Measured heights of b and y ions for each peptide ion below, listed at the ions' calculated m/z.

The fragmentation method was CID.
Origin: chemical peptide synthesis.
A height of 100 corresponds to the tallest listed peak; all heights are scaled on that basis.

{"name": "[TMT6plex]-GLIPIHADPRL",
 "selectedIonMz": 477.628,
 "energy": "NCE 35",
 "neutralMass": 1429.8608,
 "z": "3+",
 "mz": [385.256, 400.276, 430.781, 466.300, 513.360, 523.813, 571.320, 572.846, 708.379, 723.497],
 "intensity": [100, 2, 20, 2, 13, 60, 5, 2, 4, 19],
 "assignment": ["y3", "b2", "b6(2+)", "b7(2+)", "b3", "b8(2+)", "y5", "y10(2+)", "y6", "b5"]}

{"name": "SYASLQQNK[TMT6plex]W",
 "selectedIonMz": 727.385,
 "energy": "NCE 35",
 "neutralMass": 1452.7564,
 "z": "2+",
 "mz": [251.103, 322.140, 409.172, 466.761, 522.256, 523.303, 562.355, 566.819, 602.338, 625.341, 650.314, 676.398, 683.869, 778.373, 804.457, 892.416, 932.515, 1045.599, 1132.631, 1203.668, 1249.674],
 "intensity": [3, 4, 3, 3, 8, 7, 15, 9, 20, 100, 10, 28, 7, 8, 33, 6, 39, 7, 7, 2, 1],
 "assignment": ["b2", "b3", "b4", "y5(2+)", "b5", "y6(2+)", "y2", "y7(2+)", "y8(2+)", "b9(2+)", "b6", "y3", "y9(2+)", "b7", "y4", "b8", "y5", "y6", "y7", "y8", "b9"]}

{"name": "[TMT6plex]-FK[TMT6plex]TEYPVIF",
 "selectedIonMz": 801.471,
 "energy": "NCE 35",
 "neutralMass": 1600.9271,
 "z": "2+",
 "mz": [279.170, 377.239, 378.239, 475.292, 482.797, 564.329, 612.855, 613.355, 638.355, 662.389, 718.931, 734.497, 964.587, 1127.650, 1224.703, 1225.703, 1323.771],
 "intensity": [1, 5, 1, 2, 6, 16, 6, 7, 2, 66, 100, 1, 4, 9, 2, 9, 1],
 "assignment": ["y2", "b1", "y3", "y4", "b4(2+)", "b5(2+)", "b6(2+)", "y8(2+)", "y5", "b7(2+)", "b8(2+)", "b2", "b4", "b5", "b6", "y8", "b7"]}

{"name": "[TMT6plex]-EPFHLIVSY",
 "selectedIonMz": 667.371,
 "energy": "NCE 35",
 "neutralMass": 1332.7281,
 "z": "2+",
 "mz": [269.113, 359.213, 368.182, 370.700, 427.242, 481.266, 483.784, 533.318, 576.834, 594.350, 603.334, 731.409, 740.393, 853.477, 966.561, 975.530, 1065.629],
 "intensity": [3, 2, 2, 50, 99, 2, 100, 99, 38, 1, 10, 1, 12, 12, 10, 1, 2],
 "assignment": ["y2", "b1", "y3", "b4(2+)", "b5(2+)", "y4", "b6(2+)", "b7(2+)", "b8(2+)", "y5", "b3", "y6", "b4", "b5", "b6", "y8", "b7"]}

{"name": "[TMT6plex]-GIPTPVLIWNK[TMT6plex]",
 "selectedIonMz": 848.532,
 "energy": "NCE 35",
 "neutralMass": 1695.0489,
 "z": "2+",
 "mz": [287.192, 376.276, 400.276, 490.319, 497.328, 501.321, 549.847, 598.376, 600.371, 648.898, 676.398, 695.429, 705.440, 789.482, 794.497, 902.566, 907.581, 1001.635, 1020.665, 1098.687, 1199.735, 1206.745, 1296.788, 1320.788],
 "intensity": [44, 17, 100, 23, 7, 1, 2, 31, 7, 2, 62, 4, 8, 28, 19, 17, 16, 2, 18, 32, 10, 5, 61, 3],
 "assignment": ["b1", "y1", "b2", "y2", "b3", "y6(2+)", "y7(2+)", "b4", "y8(2+)", "y9(2+)", "y3", "b5", "y10(2+)", "y4", "b6", "y5", "b7", "y6", "b8", "y7", "y8", "b9", "y9", "b10"]}

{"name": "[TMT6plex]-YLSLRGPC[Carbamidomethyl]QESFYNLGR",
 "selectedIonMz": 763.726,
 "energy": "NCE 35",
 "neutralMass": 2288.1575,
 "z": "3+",
 "mz": [230.137, 232.140, 345.224, 393.234, 431.771, 459.267, 460.282, 506.318, 508.808, 557.270, 588.823, 593.350, 622.331, 637.285, 652.853, 685.812, 706.434, 714.322, 717.374, 769.399, 792.373, 834.424, 848.915, 856.431, 862.535, 892.431, 915.956, 919.556, 948.973, 972.977, 985.474, 1016.609, 1029.519, 1058.030, 1113.532, 1273.563, 1370.616, 1427.637],
 "intensity": [11, 1, 6, 19, 21, 7, 7, 17, 2, 2, 7, 19, 25, 2, 9, 6, 21, 16, 56, 6, 5, 57, 5, 49, 6, 28, 42, 4, 59, 100, 21, 4, 20, 30, 11, 4, 9, 15],
 "assignment": ["y4(2+)", "y2", "y3", "b1", "b5(2+)", "y4", "b6(2+)", "b2", "b7(2+)", "y9(2+)", "b8(2+)", "b3", "y5", "y10(2+)", "b9(2+)", "y11(2+)", "b4", "y12(2+)", "b10(2+)", "y6", "y13(2+)", "b12(2+)", "y14(2+)", "y7", "b5", "y15(2+)", "b13(2+)", "b6", "y16(2+)", "b14(2+)", "y8", "b7", "b15(2+)", "b16(2+)", "y9", "y10", "y11", "y12"]}

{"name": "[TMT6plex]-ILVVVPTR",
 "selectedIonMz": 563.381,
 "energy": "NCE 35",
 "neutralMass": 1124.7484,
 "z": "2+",
 "mz": [175.119, 343.254, 373.219, 456.338, 472.288, 555.407, 571.356, 654.475, 670.425, 753.544, 783.509, 951.644],
 "intensity": [10, 49, 16, 38, 13, 32, 23, 61, 46, 76, 100, 11],
 "assignment": ["y1", "b1", "y3", "b2", "y4", "b3", "y5", "b4", "y6", "b5", "y7", "b7"]}

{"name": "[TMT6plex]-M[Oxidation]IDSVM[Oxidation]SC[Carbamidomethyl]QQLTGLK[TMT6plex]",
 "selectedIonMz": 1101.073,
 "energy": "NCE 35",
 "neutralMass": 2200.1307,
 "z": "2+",
 "mz": [376.276, 377.206, 489.360, 490.290, 546.381, 605.317, 647.429, 692.349, 760.513, 791.417, 798.918, 856.431, 888.572, 938.452, 1016.630, 1025.484, 1176.661, 1185.515, 1263.693, 1313.574, 1410.728, 1441.632, 1509.797, 1554.716, 1596.829, 1655.764, 1711.856, 1712.786, 1824.940, 1825.870],
 "intensity": [74, 23, 19, 19, 72, 100, 70, 19, 35, 44, 5, 5, 26, 16, 28, 12, 30, 12, 49, 16, 30, 9, 9, 14, 98, 12, 14, 26, 5, 28],
 "assignment": ["y1", "b1", "y2", "b2", "y3", "b3", "y4", "b4", "y5", "b5", "y12(2+)", "y13(2+)", "y6", "b6", "y7", "b7", "y8", "b8", "y9", "b9", "y10", "b10", "y11", "b11", "y12", "b12", "y13", "b13", "y14", "b14"]}

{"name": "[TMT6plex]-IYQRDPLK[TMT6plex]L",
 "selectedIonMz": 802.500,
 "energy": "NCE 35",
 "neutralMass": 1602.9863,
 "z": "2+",
 "mz": [343.254, 489.360, 506.318, 558.324, 602.444, 631.377, 634.376, 699.497, 736.953, 790.477, 814.524, 905.504, 970.625, 1098.683, 1115.641, 1261.747],
 "intensity": [5, 8, 3, 1, 1, 2, 4, 100, 43, 5, 4, 88, 2, 3, 4, 8],
 "assignment": ["b1", "y2", "b2", "b7(2+)", "y3", "y8(2+)", "b3", "y4", "b8(2+)", "b4", "y5", "b5", "y6", "y7", "b7", "y8"]}

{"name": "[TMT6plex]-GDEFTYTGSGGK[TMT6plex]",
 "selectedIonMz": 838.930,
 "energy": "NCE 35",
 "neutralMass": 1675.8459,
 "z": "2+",
 "mz": [287.192, 376.276, 402.219, 433.297, 490.319, 531.261, 577.351, 634.372, 678.330, 695.838, 735.420, 779.377, 898.483, 942.441, 999.531, 1043.488, 1100.510, 1146.599, 1187.542, 1244.563, 1275.642, 1301.585, 1390.669],
 "intensity": [4, 12, 85, 10, 22, 53, 24, 70, 38, 3, 100, 46, 68, 39, 62, 28, 10, 62, 19, 9, 68, 10, 7],
 "assignment": ["b1", "y1", "b2", "y2", "y3", "b3", "y4", "y5", "b4", "y11(2+)", "y6", "b5", "y7", "b6", "y8", "b7", "b8", "y9", "b9", "b10", "y10", "b11", "y11"]}

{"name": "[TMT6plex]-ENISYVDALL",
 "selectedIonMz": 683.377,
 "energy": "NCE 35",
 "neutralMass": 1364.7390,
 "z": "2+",
 "mz": [245.186, 530.318, 586.340, 836.435, 935.504, 1050.531, 1121.568],
 "intensity": [12, 12, 62, 37, 50, 25, 100],
 "assignment": ["y2", "y5", "b3", "b5", "b6", "b7", "b8"]}

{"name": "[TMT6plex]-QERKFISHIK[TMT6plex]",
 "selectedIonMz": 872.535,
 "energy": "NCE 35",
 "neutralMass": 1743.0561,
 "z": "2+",
 "mz": [358.229, 376.276, 413.771, 459.772, 487.271, 489.360, 516.314, 626.419, 628.359, 629.403, 643.372, 684.901, 693.925, 713.451, 826.535, 918.536, 973.603, 1031.620, 1255.711, 1257.799, 1368.795, 1386.842],
 "intensity": [2, 67, 2, 1, 2, 21, 5, 5, 18, 2, 3, 16, 4, 100, 72, 60, 5, 69, 6, 3, 36, 8],
 "assignment": ["b1", "y1", "y5(2+)", "b5(2+)", "b2", "y2", "b6(2+)", "y3", "b8(2+)", "y8(2+)", "b3", "b9(2+)", "y9(2+)", "y4", "y5", "b5", "y6", "b6", "b8", "y8", "b9", "y9"]}